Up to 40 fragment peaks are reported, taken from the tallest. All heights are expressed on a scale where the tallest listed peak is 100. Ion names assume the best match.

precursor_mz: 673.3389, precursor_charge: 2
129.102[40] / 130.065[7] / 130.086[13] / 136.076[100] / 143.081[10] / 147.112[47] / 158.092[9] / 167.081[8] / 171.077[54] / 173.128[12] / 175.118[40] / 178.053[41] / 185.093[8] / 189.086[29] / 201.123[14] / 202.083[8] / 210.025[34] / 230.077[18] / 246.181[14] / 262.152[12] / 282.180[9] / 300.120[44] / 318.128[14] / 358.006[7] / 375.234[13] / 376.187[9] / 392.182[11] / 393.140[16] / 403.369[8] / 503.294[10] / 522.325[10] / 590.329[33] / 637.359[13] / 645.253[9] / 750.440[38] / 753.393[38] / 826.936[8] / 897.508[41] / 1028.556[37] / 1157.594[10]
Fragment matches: 147.11: y1 +K, 246.18: y2 +V, 522.33: y4 +YL, 637.36: y5 +D, 750.44: y6 +L, 897.51: y7 +F, 1028.56: y8 +M, 1157.59: y9 +E, 189.09: b2 +ST, 318.13: b3 +E, 129.10: y1-H2O, 130.09: y1-NH3, 171.08: b2-H2O, 300.12: b3-H2O, 376.19: FLD internal, 392.18: LDY internal, 136.08: Imm-Y
Likeliest peptide: STEMFLDYLVK (99%)
Formula: C62H96N12O19S | Theoretical neutral mass: 1344.6635 Da | Mass error: -0.2 ppm | Bond coverage: 8 of 10 | Protein: Transcription factor CBF/NF-Y/archaeal histone domain-containing protein (DDB_G0272740, Q7KWN0) | Taxon: Dictyostelium discoideum | Precursor neutral mass: 1344.663 Da

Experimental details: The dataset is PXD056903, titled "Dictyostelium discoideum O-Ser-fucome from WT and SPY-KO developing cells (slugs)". Species: Dictyostelium discoideum. Sample details: strain: AX3; genotype: wild type; treatment: immunoprecipitation with anti-O-Ser-fucose antibody; extract: anti-FOS immunoprecipitate. Digestion: trypsin. Fragmentation by HCD; spectra measured on Q Exactive Plus.